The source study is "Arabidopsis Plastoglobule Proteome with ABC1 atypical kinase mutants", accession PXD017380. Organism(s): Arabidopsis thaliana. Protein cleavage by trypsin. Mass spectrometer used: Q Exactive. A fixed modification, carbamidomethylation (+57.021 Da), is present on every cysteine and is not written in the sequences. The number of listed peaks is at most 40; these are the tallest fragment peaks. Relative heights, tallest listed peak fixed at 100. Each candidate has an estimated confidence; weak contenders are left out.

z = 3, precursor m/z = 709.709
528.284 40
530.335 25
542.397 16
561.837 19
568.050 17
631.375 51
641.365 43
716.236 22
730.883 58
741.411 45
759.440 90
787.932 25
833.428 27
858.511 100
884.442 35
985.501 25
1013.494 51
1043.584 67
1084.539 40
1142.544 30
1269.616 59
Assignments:
530.335 y(5)
631.375 y(6) +T
759.440 y(7) +Q
858.511 y(8) +V
1043.584 y(10) +GQ
528.284 b(5)
641.365 b(6) +L
884.442 b(8) +NE
1013.494 b(9) +E
1084.539 b(10) +A
1269.616 b(12) +GQ
741.411 y(7)-H2O
985.501 a(9)
Possible peptides:
- KGENVLNEEAGQVQTGNVLK 0.90
Modifications: none; Formula: C89H151N27O33; Explained intensity: 76%; Backbone bonds with an ion: 9 of 19; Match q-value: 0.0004; Residues whose order the peaks leave open: K1-V5, N7-E8, G11-Q12, G16-K20